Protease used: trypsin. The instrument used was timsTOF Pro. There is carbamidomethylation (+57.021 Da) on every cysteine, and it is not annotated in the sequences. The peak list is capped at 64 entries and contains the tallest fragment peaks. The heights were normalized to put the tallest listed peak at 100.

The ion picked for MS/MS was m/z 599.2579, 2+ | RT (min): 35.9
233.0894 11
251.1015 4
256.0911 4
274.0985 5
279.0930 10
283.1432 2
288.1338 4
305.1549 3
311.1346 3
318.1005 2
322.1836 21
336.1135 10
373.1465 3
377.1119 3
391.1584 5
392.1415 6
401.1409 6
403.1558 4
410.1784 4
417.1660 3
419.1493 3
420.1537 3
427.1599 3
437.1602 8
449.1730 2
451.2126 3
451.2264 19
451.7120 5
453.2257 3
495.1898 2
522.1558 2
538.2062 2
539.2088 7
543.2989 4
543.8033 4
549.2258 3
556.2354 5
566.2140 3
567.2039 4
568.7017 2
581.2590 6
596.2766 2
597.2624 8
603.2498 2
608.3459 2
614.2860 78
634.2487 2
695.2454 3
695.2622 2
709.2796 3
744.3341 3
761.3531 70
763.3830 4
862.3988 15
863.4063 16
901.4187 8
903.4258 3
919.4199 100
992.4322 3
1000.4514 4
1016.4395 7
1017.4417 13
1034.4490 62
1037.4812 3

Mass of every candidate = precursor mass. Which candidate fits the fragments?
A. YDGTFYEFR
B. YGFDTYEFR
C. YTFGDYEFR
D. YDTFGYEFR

A, i.e. YDGTFYEFR. Matching the b and y ions to the spectrum gives 10 for A, 4 for B, 4 for C and 6 for D.

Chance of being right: 0.99
Ion assignments: y7 919.4199 | y4 614.2860 | y5 761.3531 | y8 1034.4490 | y2 322.1836 | y3 451.2264 | y6 13C 863.4063 | y6 862.3988 | b2 279.0930 | b3 336.1135 | y4-NH3 597.2624 | y7-H2O 901.4187 | b4 437.1602 | y8-H2O 1016.4395 | int DGT 274.0985 | int DGT-H2O 256.0911 | a2 251.1015 | y7-H2O^2 451.2126 | b4-H2O 419.1493 | y5-NH3 744.3341 | b5-H2O 566.2140 | int FY 311.1346 | y2-NH3 305.1549 | y4-H2O 596.2766 | b3-H2O 318.1005 | int FY-CO 283.1432